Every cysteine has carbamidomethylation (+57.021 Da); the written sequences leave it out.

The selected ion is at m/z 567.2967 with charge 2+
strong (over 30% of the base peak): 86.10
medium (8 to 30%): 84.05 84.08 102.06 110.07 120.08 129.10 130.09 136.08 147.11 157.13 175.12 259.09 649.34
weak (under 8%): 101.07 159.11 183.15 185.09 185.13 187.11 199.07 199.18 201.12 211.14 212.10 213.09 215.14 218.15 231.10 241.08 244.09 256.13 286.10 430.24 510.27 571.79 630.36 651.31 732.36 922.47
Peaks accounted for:
84.05	E-H2O immonium
84.08	K-NH3 immonium
86.10	L/I immonium
102.06	a1
129.10	y1-H2O
130.09	y1-NH3
147.11	y1
201.12	y2-NH3
218.15	y2
231.10	a2
241.08	b2-H2O
259.09	b2
649.34	y6
Ranking:
* EELLNAM(ox)VAK (0.90)
Formula: C48H84N12O17S
Precursor error: -0.8 ppm
Cleavages seen: 4 of 9
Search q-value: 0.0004
Measured neutral mass: 1132.579 Da
Order taken from the database: N5-V8

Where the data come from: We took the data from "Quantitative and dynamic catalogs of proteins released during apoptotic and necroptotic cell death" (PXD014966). This sample is of Homo sapiens origin. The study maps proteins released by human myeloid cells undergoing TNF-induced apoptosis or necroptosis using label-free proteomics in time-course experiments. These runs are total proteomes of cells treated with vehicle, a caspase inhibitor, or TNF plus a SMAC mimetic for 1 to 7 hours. The sample: time: 1 h; method: label-free. Protein digestion was performed with trypsin. The peptide ions were fragmented by HCD.